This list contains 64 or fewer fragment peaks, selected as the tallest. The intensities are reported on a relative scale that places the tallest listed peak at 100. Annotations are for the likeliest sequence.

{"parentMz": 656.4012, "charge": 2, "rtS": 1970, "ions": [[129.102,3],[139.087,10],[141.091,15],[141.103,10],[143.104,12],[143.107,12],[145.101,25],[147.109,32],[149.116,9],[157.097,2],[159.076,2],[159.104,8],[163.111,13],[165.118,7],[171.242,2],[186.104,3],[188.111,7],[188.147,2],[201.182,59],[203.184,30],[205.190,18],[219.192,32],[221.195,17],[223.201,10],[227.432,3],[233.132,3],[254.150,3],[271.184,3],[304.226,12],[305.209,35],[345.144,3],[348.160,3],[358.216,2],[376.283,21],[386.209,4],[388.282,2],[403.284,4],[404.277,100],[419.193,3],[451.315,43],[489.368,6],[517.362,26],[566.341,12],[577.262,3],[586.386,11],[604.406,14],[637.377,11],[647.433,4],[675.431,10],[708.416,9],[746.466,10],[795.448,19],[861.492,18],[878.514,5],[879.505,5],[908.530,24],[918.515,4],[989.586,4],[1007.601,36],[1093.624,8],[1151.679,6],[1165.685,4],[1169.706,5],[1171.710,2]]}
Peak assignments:
451.32: y1
566.34: y2
637.38: y3
708.42: y4
795.45: y5
908.53: y6
404.28: b1
517.36: b2
675.43: b4
746.47: b5
861.49: b6
586.39: b3-H2O
376.28: a1
489.37: a2
647.43: a4
305.21: intact tag
Candidates:
#1 (itraq8)-VLSAADK(itraq8) - 0.90
Mass error: -10.7 ppm
Explained intensity: 43%
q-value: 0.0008

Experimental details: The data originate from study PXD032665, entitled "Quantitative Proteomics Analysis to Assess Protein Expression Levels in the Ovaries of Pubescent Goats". Species of origin: Capra hircus. Sample details: strain: Anhui white goat; material: ovary; itraq mix: prepubertal and pubertal ovaries. Proteins were subjected to digestion with trypsin. Instrument = Q Exactive HF.